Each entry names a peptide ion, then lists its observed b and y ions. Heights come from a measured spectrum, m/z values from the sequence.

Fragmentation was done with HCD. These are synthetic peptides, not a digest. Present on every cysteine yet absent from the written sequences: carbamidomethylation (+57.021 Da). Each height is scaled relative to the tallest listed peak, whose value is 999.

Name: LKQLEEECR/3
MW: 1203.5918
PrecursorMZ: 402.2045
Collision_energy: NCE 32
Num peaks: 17
168.08 11 y2^2+
175.12 369 y1
185.63 6 b3^2+
232.60 3 y3^2+
242.19 197 b2
306.69 8 b5^2+
335.15 999 y2
370.24 394 b3
464.19 733 y3
483.33 116 b4
546.26 141 y8^2+
593.23 941 y4
612.37 33 b5
722.28 262 y5
741.41 9 b6
835.36 272 y6
963.42 127 y7

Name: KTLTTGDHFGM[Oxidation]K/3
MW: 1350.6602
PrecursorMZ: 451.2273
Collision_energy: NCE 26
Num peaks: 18
147.11 159 y1
230.15 60 b2
318.15 201 y5^2+
351.17 128 y3
404.18 42 y7^2+
427.72 122 b8^2+
454.70 167 y8^2+
498.24 200 y4
501.26 58 b9^2+
505.22 468 y9^2+
529.77 313 b10^2+
561.77 488 y10^2+
603.28 375 b11^2+
612.29 999 y11^2+
635.30 44 y5
717.38 71 b7
908.39 126 y8
1009.44 158 y9

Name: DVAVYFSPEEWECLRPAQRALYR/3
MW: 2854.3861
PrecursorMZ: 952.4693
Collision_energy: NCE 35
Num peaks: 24
175.12 95 y1
215.10 599 b2
286.14 999 b3
338.18 11 y2
385.21 235 b4
451.27 10 y3
487.78 29 y8^2+
522.30 31 y4
548.27 35 b5
565.83 6 y9^2+
678.40 5 y5
695.34 10 b6
702.39 50 y11^2+
766.91 13 y12^2+
859.95 55 y13^2+
924.47 35 y14^2+
974.55 24 y8
988.99 9 y15^2+
1037.52 160 y16^2+
1081.03 156 y17^2+
1154.57 169 y18^2+
1236.10 172 y19^2+
1285.63 30 y20^2+
1321.15 17 y21^2+

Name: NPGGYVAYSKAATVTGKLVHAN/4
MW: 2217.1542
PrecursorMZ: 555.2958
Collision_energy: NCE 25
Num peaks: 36
133.06 179 y1
204.10 84 y2
212.10 189 b2
269.12 17 b3
277.16 17 y5^2+
326.15 15 b4
341.16 33 y3
369.72 34 y7^2+
420.24 56 y8^2+
437.26 13 y13^3+
440.23 22 y4
466.27 48 y14^3+
469.77 20 y9^2+
520.30 39 y10^2+
520.62 98 y15^3+
544.30 367 y16^3+
553.31 53 y5
577.32 999 y17^3+
588.28 15 b6
591.34 107 y12^2+
631.68 114 y18^3+
650.69 219 y19^3+
655.38 35 y13^2+
659.31 22 b7
669.69 727 y20^3+
672.36 27 b20^3+
690.35 25 b14^2+
696.04 25 b21^3+
698.90 72 y14^2+
702.04 160 y21^3+
738.43 40 y7
780.43 77 y15^2+
815.95 67 y16^2+
839.47 47 y8
865.48 24 y17^2+
938.54 18 y9

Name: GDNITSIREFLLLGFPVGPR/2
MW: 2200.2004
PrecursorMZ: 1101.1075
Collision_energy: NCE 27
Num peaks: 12
175.12 41 y1
525.31 27 y5
729.40 37 y7
842.49 28 y8
857.45 35 b8
1015.08 999 y18^2+
1215.72 25 y11
1344.77 42 y12
1359.73 23 b12
1472.81 22 b13
1676.90 46 b15
1873.02 24 b17

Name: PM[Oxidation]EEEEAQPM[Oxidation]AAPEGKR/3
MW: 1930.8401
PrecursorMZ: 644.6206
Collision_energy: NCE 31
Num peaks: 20
175.12 67 y1
245.10 196 b2
293.67 49 y5^2+
329.19 21 y6^2+
360.24 27 y3
374.14 65 b3
438.22 37 y8^2+
486.75 999 y9^2+
503.18 101 b4
586.33 411 y5
632.22 118 b5
657.37 137 y6
728.40 204 y7
761.27 215 b6
832.30 141 b7
844.38 18 y15^2+
875.44 41 y8
879.37 17 b16^2+
960.36 190 b8
972.49 299 y9

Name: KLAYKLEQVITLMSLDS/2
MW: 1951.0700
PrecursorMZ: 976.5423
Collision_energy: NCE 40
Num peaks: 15
106.05 131 y1
221.08 664 y2
242.19 385 b2
313.22 359 b3
476.29 999 b4
487.79 289 b8^2+
537.32 362 b9^2+
593.86 217 b10^2+
604.38 596 b5
644.39 176 b11^2+
717.47 377 b6
846.51 511 b7
974.57 503 b8
1073.64 687 b9
1186.72 325 b10

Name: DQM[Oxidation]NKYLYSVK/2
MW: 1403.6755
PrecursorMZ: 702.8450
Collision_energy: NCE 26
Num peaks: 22
147.11 632 y1
244.09 353 b2
246.18 282 y2
333.21 443 y3
391.13 153 b3
496.28 334 y4
505.17 69 b4
536.74 55 b8^2+
580.26 138 b9^2+
581.30 459 y9^2+
609.36 177 y5
633.27 75 b5
645.33 999 y10^2+
772.42 416 y6
796.33 94 b6
900.52 126 y7
909.41 225 b7
1014.56 230 y8
1072.48 159 b8
1159.51 166 b9
1161.60 164 y9
1258.58 124 b10

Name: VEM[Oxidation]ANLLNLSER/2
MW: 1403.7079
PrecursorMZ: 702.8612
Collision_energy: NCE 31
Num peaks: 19
175.12 357 y1
229.12 338 b2
304.16 126 y2
376.15 269 b3
391.19 295 y3
447.19 78 b4
504.28 270 y4
561.23 64 b5
588.81 37 y10^2+
618.32 767 y5
674.32 86 b6
731.40 999 y6
787.40 24 b7
844.49 503 y7
958.53 592 y8
1014.53 12 b9
1029.57 640 y9
1176.60 185 y10
1305.65 23 y11

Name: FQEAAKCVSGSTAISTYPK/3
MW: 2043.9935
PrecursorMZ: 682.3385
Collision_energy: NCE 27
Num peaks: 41
147.11 56 y1
244.17 486 y2
276.13 753 b2
354.70 19 y6^2+
405.18 167 b3
407.23 122 y3
418.19 91 b7^2+
440.74 33 y8^2+
467.73 42 b8^2+
476.21 79 b4
508.28 93 y4
511.24 70 b9^2+
539.75 24 b10^2+
547.25 93 b5
556.29 25 y11^2+
583.27 26 b11^2+
595.31 483 y5
633.79 40 b12^2+
669.31 55 b13^2+
675.35 33 b6
708.39 516 y6
725.85 36 b14^2+
749.88 155 y14^2+
779.43 434 y7
785.40 165 y15^2+
820.92 250 y16^2+
835.38 134 b7
880.48 268 y8
885.44 999 y17^2+
934.45 147 b8
949.47 76 y18^2+
949.95 65 b18^2+
967.51 129 y9
1021.48 81 b9
1024.53 306 y10
1078.50 76 b10
1111.56 407 y11
1165.53 41 b11
1210.63 91 y12
1337.62 39 b13
1370.66 116 y13